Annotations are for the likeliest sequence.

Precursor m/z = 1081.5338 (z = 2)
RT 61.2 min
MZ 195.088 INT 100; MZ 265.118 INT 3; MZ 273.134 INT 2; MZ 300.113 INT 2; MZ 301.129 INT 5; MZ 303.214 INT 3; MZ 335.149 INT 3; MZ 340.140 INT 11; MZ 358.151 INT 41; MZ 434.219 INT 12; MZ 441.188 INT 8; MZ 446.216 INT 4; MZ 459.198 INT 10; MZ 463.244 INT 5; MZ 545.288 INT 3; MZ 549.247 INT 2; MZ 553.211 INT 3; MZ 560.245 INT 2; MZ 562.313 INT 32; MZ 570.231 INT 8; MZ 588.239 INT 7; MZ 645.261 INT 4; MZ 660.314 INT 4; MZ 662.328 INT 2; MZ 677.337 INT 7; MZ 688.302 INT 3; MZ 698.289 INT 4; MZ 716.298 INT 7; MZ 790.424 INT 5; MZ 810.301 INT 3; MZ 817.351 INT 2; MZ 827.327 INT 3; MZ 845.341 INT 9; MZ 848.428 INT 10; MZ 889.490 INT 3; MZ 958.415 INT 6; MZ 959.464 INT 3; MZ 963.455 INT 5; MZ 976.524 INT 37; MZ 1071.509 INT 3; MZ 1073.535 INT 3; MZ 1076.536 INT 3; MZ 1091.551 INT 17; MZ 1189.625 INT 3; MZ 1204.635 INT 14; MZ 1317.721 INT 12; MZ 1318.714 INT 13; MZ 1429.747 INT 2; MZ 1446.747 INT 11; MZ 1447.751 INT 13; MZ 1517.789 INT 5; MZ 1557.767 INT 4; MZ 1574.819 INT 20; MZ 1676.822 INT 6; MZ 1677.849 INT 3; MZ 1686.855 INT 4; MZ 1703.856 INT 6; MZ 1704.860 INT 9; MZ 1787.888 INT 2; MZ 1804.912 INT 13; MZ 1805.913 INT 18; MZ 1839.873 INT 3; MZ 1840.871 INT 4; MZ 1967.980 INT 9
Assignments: y2 +RK 303.214, y3 +C[+57.0215] 463.244, y4 +V 562.313, y5 +D 677.337, y6 +L 790.424, y7 +V 889.490, y8 +S 976.524, y9 +D 1091.551, y10 +I 1204.635, y11 +L 1317.721, y13 +AE 1517.789, y14 +G 1574.819, y15 +E 1703.856, y16 +T 1804.912, y17 +Y 1967.980, b2 +GH 195.088, b3 +Y 358.151, b4 +T 459.198, b5 +E 588.239, b6 +G 645.261, b7 +A 716.298, b8 +E 845.341, b10 +LI 1071.509, y3-NH3 446.216, y4-NH3 545.288, y5-NH3 660.314, y9-H2O 1073.535, y16-NH3 1787.888, b3-H2O 340.140, b4-H2O 441.188, b5-H2O 570.231, b7-H2O 698.289, b8-H2O 827.327, a5 560.245, a7 688.302, a8 817.351, internal-YT 265.118, internal-HY-CO 273.134, internal-HY 301.129, y11 isotope 1318.714, y15 isotope 1704.860, y16 isotope 1805.913
Candidate: GHYTEGAELIDSVLDVC[+57.0215]RK
Reliability: 0.99
Elemental formula: C92H148N26O32S
Theoretical neutral mass: 2161.0474 Da
Precursor mass error: +2.6 ppm
Bond coverage: 16 of 18
Precursor neutral mass: 2161.053 Da
Residues the ladder does not order: G1-H2, R18-K19

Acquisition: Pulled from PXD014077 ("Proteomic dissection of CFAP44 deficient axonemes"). This one is from Leishmania mexicana MHOM/GT/2001/U1103. Digestion was done with trypsin. Instrument: Q Exactive; fragmentation: HCD.